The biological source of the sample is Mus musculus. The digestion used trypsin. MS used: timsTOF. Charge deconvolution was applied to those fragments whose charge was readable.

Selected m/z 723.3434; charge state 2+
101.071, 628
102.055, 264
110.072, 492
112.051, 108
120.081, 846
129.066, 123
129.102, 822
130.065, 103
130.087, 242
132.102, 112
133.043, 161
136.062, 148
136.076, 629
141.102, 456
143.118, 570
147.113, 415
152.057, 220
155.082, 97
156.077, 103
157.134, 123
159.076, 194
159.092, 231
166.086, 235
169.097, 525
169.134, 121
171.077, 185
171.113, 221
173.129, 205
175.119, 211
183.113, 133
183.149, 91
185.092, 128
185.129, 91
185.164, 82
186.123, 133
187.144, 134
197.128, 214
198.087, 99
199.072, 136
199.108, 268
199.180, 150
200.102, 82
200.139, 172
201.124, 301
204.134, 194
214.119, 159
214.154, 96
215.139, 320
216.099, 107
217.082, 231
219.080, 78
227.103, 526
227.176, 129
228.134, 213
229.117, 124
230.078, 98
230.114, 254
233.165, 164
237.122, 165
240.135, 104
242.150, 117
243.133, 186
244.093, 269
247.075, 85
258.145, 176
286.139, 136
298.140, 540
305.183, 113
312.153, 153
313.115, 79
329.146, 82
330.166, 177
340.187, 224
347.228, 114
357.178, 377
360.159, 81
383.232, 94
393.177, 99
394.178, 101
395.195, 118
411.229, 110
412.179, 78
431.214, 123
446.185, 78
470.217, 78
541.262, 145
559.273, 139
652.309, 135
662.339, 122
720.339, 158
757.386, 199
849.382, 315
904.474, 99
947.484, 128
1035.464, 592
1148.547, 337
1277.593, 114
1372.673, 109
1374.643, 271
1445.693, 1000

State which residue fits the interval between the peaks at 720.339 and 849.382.
Taking the difference yields 129.043, in agreement with glutamate (E), residue mass 129.043.

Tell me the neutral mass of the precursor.
1444.672 Da, calculated as (m/z − 1.00728) × 2.

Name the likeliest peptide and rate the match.
APELWEDEESLK
Confidence: 0.99

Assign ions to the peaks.
102.06 [imm E], 129.10 [y1-H2O], 130.09 [y1-NH3], 141.10 [a2], 147.11 [y1], 159.09 [imm W], 169.10 [b2], 298.14 [b3], 312.15 [ESL-H2O internal], 330.17 [ESL internal], 340.19 [PEL internal], 347.23 [y3], 720.34 [y6], 849.38 [y7], 1035.46 [y8], 1148.55 [y9], 1277.59 [y10], 1374.64 [y11]

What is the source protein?
Receptor-type tyrosine-protein phosphatase N2 (Ptprn2, P80560), residues 464 to 475.

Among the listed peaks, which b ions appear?
b2 and b3.